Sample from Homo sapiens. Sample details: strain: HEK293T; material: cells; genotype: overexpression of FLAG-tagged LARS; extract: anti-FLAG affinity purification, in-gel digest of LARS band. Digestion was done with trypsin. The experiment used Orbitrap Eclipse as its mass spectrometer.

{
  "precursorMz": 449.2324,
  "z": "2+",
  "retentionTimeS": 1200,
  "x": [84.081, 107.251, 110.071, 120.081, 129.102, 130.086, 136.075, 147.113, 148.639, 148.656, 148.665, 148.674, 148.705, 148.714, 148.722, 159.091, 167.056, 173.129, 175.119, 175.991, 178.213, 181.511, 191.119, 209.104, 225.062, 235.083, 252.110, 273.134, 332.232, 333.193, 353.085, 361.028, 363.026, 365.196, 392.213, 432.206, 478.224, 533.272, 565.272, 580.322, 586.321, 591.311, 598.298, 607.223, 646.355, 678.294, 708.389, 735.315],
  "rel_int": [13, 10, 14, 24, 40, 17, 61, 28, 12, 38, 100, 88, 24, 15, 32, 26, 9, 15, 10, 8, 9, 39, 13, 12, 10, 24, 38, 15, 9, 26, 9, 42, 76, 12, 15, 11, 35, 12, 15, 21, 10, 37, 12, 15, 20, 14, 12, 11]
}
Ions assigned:
| m/z | ion |
|---|---|
| 147.11 | y1 +K |
| 333.19 | y2 +W |
| 533.27 | y4 +AE |
| 646.36 | y5 +L |
| 392.21 | y6++ +H |
| 252.11 | b2 +NH |
| 365.20 | b3 +L |
| 565.27 | b5 +AE |
| 129.10 | y1-H2O |
| 130.09 | y1-NH3 |
| 235.08 | b2-NH3 |
| 84.08 | Imm-K-NH3 |
| 110.07 | Imm-H |
| 159.09 | Imm-W |
Interpretation: NHLAEWK
Certainty: 0.98
PTMs: none
Formula: C41H60N12O11
Theoretical neutral mass: 896.4505 Da
Share of listed intensity explained: 26%
Backbone bonds with an ion: 5 of 6
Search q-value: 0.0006
Taxon: Homo sapiens
Observed mass: 896.450 Da
Termini: one end was not made by the enzyme
Residues the ladder does not order: A4-E5